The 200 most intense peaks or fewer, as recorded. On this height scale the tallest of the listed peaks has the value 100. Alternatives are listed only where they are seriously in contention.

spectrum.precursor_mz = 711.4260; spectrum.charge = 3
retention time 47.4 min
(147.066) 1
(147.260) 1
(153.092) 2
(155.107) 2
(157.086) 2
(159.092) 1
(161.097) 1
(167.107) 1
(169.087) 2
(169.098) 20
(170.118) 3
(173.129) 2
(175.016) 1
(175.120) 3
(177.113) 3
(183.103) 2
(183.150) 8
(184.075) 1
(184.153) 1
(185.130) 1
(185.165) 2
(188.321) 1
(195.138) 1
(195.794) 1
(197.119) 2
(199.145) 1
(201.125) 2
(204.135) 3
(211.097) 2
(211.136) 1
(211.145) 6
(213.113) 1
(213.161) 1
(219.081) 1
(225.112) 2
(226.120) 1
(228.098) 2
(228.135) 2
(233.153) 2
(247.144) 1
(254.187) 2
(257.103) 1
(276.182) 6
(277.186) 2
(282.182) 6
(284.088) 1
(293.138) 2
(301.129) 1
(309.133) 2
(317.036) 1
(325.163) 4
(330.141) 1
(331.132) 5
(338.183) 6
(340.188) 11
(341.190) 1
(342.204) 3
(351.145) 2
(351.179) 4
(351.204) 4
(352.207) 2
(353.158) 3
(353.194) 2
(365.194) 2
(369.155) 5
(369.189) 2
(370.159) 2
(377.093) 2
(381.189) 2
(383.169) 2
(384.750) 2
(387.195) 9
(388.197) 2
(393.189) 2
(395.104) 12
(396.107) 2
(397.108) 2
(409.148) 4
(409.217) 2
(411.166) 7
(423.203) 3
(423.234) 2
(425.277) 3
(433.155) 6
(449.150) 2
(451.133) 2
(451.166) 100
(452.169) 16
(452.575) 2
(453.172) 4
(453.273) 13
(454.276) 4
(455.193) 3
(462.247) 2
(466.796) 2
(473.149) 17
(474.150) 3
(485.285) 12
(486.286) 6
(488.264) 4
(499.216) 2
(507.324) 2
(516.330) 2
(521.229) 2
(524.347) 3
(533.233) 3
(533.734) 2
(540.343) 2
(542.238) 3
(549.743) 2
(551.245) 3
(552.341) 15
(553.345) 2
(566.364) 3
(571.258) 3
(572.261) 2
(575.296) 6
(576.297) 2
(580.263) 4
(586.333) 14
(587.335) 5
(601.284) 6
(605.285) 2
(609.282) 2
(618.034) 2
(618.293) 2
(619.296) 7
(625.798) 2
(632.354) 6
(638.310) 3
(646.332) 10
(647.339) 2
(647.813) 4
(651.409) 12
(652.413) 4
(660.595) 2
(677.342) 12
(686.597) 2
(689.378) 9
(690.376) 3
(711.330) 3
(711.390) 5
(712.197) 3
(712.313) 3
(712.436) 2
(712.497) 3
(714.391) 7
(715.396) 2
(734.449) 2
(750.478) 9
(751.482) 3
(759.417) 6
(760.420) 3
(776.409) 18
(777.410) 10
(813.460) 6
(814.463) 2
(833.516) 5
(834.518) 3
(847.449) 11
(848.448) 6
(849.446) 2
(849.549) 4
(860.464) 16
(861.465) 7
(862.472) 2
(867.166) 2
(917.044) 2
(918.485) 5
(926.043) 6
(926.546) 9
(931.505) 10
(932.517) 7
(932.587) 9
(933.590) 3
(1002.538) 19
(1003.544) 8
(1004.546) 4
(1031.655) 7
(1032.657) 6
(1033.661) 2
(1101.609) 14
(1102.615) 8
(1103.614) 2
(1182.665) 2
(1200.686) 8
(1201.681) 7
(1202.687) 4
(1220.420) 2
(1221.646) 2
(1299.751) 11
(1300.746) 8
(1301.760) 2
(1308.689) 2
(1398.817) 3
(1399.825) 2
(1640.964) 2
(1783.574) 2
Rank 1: APIPIELVVVVAATLASHFGK
P(correct): 99%
Other candidates: n/a
Modifications: none; Formula: C101H166N24O26; Monoisotopic mass: 2131.2405 Da; Bond coverage: 15 of 20; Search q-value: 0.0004; Protein match: Sulfate transporter (SLC26A2, P50443); Location: 331-351; Protein's organism: Homo sapiens
Fragment ions: b2 = 169.098, y2 = 204.135, a3 = 254.187, b3 = 282.182, internal PIE = 340.188, internal PIE 13C = 341.190, internal ELV = 342.204, y3 = 351.204, y3 13C = 352.207, internal IPIE = 453.273, internal IPIE 13C = 454.276, y4 = 488.264, internal PIELV = 552.341, internal PIELV 13C = 553.345, y5 = 575.296, y5 13C = 576.297, y6 = 646.332, y6 13C = 647.339, internal PIELVV = 651.409, internal PIELVV 13C = 652.413, b7 = 734.449, y7 = 759.417, y7 13C = 760.420, b8 = 833.516, b8 13C = 834.518, y8 = 860.464, y8 13C = 861.465, y8 13C2 = 862.472, y18-H2O++ = 917.044, y18++ = 926.043, y18++ 13C = 926.546, y9 = 931.505, y9 13C = 932.517, b9 = 932.587, b9 13C = 933.590, y10 = 1002.538, y10 13C = 1003.544, y10 13C2 = 1004.546, b10 = 1031.655, b10 13C = 1032.657, b10 13C2 = 1033.661, y11 = 1101.609, y11 13C = 1102.615, y11 13C2 = 1103.614, y12-H2O = 1182.665, y12 = 1200.686, y12 13C = 1201.681, y12 13C2 = 1202.687, y13 = 1299.751, y13 13C = 1300.746, y13 13C2 = 1301.760, y14 = 1398.817, y14 13C = 1399.825

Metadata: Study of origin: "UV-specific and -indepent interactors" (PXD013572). The origin of the sample is Homo sapiens. Recorded for this sample: strain: U2OS Flp-In/T-REx; material: cells, chromatin-enriched fraction; treatment: UV-C irradiation; dose: 20 J/m2; time: 1 h after UV; medium: DMEM with 10% fetal bovine serum. Proteins were proteolysed with trypsin. Peptides were fragmented with HCD and the spectra were recorded on Q Exactive.